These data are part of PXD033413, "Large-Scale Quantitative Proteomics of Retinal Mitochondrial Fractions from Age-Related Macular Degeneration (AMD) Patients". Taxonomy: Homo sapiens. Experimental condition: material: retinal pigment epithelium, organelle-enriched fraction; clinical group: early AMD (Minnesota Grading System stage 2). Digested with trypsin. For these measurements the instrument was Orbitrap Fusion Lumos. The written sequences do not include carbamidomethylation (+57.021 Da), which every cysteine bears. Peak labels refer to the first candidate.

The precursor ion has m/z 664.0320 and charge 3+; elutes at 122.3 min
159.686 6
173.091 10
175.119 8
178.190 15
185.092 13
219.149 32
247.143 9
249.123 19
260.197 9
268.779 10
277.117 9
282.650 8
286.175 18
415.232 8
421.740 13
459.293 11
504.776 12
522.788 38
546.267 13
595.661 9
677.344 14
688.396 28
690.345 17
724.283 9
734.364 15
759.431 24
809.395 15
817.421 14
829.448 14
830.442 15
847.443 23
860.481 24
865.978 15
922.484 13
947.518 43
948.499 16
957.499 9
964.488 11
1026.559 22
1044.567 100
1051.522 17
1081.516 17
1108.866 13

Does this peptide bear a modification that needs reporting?
Negative.

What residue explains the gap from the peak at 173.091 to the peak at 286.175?
A difference of 113.084 is observed; it matches leucine or isoleucine (L/I), residue mass 113.084.

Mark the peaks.
y2+	260.197
y4+	459.293
y6+	688.396
y7+	759.431
y8+	860.481
y9+	947.518
y10+	1044.567
y10++	522.788
b2+	173.091
b3+	286.175
b6+	677.344
b8+	847.443
y8-H2O++	421.740
y10-H2O+	1026.559
b8-H2O+	829.448
int PS	185.092

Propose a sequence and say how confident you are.
1) TALYDLLGVPSTATQAQIK	99%

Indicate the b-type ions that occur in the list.
b2, b3, b6 and b8.

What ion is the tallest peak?
For m/z 1044.567, the assignment is y10+: the last 10 residues (PSTATQAQIK), charge 1+.